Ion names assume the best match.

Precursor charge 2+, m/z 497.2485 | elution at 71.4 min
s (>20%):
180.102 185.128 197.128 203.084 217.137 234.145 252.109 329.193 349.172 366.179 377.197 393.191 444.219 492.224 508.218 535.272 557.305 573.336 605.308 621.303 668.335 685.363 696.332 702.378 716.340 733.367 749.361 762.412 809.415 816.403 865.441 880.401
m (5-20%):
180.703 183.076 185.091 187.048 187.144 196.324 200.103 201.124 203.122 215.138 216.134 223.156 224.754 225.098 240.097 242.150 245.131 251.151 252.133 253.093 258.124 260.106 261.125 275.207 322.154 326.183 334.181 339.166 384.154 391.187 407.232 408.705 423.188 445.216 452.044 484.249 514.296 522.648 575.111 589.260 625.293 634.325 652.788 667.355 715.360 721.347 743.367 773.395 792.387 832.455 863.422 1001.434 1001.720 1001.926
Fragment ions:
mz,ion
377.197,y3 +AMR
492.224,y4 +D
605.308,y5 +L
733.367,y6 +Q
880.401,y7 +M[Oxidation]
261.125,b2 +IM[Oxidation]
715.360,y6-H2O
716.340,y6-NH3
816.403,y7-CH4SO
197.128,b2-CH4SO
Sequence: IM[Oxidation]QLDAMR
ID confidence: 50%
Alternatives: IMQLDAM[Oxidation]R 40%
The fragments leave the site open.
Protein match: Ribulose-phosphate 3-epimerase (rpe, Q8KBW2) | Protein's organism: Chlorobaculum tepidum | Neutral mass: 992.482 Da

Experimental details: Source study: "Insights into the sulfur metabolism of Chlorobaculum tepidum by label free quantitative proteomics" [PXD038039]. The sample was prepared from Chlorobaculum tepidum TLS. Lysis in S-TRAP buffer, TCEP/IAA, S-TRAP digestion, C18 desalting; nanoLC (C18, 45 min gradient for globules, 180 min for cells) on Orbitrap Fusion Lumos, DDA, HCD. Sample conditions: material: whole cell lysate; time: 20 hours post incubation. The proteins had been digested by trypsin. Acquired with HCD fragmentation.